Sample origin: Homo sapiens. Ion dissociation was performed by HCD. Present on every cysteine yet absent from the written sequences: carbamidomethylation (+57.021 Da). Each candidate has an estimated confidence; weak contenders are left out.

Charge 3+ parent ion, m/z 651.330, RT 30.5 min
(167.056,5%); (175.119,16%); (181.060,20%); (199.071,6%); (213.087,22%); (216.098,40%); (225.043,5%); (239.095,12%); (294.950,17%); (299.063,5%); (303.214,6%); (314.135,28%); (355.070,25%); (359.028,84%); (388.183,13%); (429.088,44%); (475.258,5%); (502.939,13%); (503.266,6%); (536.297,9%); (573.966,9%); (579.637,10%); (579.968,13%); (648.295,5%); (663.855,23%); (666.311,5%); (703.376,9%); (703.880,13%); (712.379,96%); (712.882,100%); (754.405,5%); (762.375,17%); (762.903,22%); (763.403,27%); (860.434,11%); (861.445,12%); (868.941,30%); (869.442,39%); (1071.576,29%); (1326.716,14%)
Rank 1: SQPDTPPGTPLVSQDEKR
Chance of being right: 99%
Elemental formula: C82H134N24O31 | Intensity explained: 65% | Bonds covered: 9 of 17 | Measured neutral mass: 1950.968 Da | Stretches of unproven order: S1-Q2, P3-D4, P7-T9, P10-L11, S13-E16
Fragment assignments: 175.119 = y1, 303.214 = y2, 762.375 = y6, 861.445 = y7, 1071.576 = y9, 536.297 = y9++, 1326.716 = y12, 663.855 = y12++, 712.379 = y13++, 762.903 = y14++, 868.941 = y16++, 216.098 = b2, 703.376 = y13-H2O++, 860.434 = y16-NH3++, 199.071 = b2-NH3, 213.087 = PD internal, 314.135 = PDT internal, 703.880 = y13-H2O++ M+1, 712.882 = y13++ M+1, 763.403 = y14++ M+1, 869.442 = y16++ M+1